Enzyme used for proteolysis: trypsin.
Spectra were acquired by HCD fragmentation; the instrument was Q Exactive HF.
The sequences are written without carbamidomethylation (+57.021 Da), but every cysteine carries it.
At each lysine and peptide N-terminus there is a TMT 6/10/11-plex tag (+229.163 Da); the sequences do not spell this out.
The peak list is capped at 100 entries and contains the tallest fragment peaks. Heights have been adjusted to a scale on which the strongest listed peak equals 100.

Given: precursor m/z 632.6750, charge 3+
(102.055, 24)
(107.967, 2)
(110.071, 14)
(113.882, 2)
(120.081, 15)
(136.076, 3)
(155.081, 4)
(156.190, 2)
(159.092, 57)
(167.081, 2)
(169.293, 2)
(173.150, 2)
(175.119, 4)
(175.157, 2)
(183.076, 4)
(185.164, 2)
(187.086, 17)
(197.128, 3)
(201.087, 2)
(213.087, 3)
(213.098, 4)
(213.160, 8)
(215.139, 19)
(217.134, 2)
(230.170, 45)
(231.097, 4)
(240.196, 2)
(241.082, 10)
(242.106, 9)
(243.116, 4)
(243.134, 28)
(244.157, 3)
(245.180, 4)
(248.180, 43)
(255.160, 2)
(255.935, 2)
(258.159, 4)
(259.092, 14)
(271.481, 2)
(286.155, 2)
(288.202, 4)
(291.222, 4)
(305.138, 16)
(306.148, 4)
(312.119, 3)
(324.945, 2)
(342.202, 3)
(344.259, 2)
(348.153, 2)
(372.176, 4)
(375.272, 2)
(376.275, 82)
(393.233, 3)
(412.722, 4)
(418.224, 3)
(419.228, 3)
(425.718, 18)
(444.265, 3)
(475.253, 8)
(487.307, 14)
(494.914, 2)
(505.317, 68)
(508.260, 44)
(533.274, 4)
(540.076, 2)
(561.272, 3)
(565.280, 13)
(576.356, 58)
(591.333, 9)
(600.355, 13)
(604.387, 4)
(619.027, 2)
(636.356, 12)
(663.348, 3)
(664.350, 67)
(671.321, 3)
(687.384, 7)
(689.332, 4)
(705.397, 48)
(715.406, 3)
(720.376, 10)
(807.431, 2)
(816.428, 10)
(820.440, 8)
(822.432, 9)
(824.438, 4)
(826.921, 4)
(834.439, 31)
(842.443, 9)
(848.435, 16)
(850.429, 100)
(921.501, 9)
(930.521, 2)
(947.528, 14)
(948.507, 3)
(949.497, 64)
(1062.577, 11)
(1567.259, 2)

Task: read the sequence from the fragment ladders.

With m/z 632.6750 and charge 3+, the precursor has a neutral mass of 1895.003 Da.

Reading from the C-terminal end, the y series starts at water plus a proton (19.018):
y1 376.275: +357.257 = K(+229.16)
y2 505.317: +129.042 = E
y3 576.356: +71.039 = A
y4 705.397: +129.041 = E
y5 834.439: +129.042 = E
y6 947.528: +113.089 = L/I
Subtract the last y ion from the whole peptide (MH+): 948.48 = an unassigned stretch

b ions: N-terminus first, starting mass one proton (1.007):
b1 393.233: +392.226 = Y with the terminal +229.16
b2 508.260: +115.027 = a mass that would fit D
b3 565.280: +57.020 = G
b4 664.350: +99.070 = V
b5 850.429: +186.079 = W
b6 949.497: +99.068 = V
b7 1062.577: +113.080 = L/I

That gives Y(115.027 Da)GVWVLEEAEK; these steps do not settle the rest. Any L could be I.

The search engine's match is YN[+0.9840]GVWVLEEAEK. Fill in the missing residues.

The gap of 115.027 is N[+0.9840], calculated 115.027.
Whole peptide: calculated 1895.008 Da, measured 1895.003.

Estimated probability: 99%
Peak annotations: {"y1": 376.275, "y2": 505.317, "y3": 576.356, "y4": 705.397, "y5": 834.439, "y6": 947.528, "b1": 393.233, "b2": 508.260, "b3": 565.280, "b4": 664.350, "b5": 850.429, "b6": 949.497, "b7": 1062.577, "y2-H2O": 487.307, "y2-H2O^2+": 244.157, "y4-H2O": 687.384, "y5-H2O": 816.428, "a4": 636.356, "a5": 822.432, "a6": 921.501, "parent^2+": 948.507, "int(EA-H2O)": 183.076, "int(VL-CO)": 185.164, "int(EA)": 201.087, "int(VL)": 213.160, "int(LE-CO)": 215.139, "int(EE-CO)": 231.097, "int(EE-H2O)": 241.082, "int(LE)": 243.134, "int(VW-CO)": 258.159, "int(EE)": 259.092, "int(VW)": 286.155, "int(VLE)": 342.202, "int(LEE)": 372.176, "Imm-E": 102.055, "Imm-Y": 136.076, "Imm-W": 159.092, "cleaved tag": 230.170}